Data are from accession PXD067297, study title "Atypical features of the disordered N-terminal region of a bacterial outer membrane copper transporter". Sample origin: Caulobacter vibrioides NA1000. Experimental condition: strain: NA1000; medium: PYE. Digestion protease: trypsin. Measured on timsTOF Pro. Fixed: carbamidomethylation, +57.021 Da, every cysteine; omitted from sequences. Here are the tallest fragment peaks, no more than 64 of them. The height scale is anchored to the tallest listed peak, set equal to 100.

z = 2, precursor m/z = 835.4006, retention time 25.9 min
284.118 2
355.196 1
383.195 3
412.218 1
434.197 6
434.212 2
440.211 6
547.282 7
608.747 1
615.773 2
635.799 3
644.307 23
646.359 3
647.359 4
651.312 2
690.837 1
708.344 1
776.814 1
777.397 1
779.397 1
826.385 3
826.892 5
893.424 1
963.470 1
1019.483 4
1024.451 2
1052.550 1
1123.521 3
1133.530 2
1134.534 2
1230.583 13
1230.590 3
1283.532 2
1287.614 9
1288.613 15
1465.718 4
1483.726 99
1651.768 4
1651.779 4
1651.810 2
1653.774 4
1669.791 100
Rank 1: GEPVGPNGGQMVISGDR
Confidence in the match: 99%
Lower-ranked matches: none found
Modified residues: none
Elemental formula: C68H112N22O25S
Error: -1.4 ppm
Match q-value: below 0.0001
Protein's organism: Caulobacter vibrioides
Observed mass: 1668.787 Da
Order not shown by the fragments: G1-E2, P3-V4, G9-Q10, S14-R17
Peaks accounted for:
434.20,y(4)
547.28,y(5)
646.36,y(6)
777.40,y(7)
1019.48,y(10)
1133.53,y(11)
1230.59,y(12)
1287.61,y(13)
644.31,y(13)++
1483.73,y(15)
383.20,b(4)
440.21,b(5)
651.31,b(7)
708.34,b(8)
893.42,b(10)
1024.45,b(11)
1123.52,b(12)
635.80,y(13)-NH3++
1465.72,y(15)-H2O
355.20,a(4)
412.22,a(5)
826.39,precursor-H2O++
826.89,precursor-NH3++
1669.79,precursor
1134.53,y(11) M+1
1288.61,y(13) M+1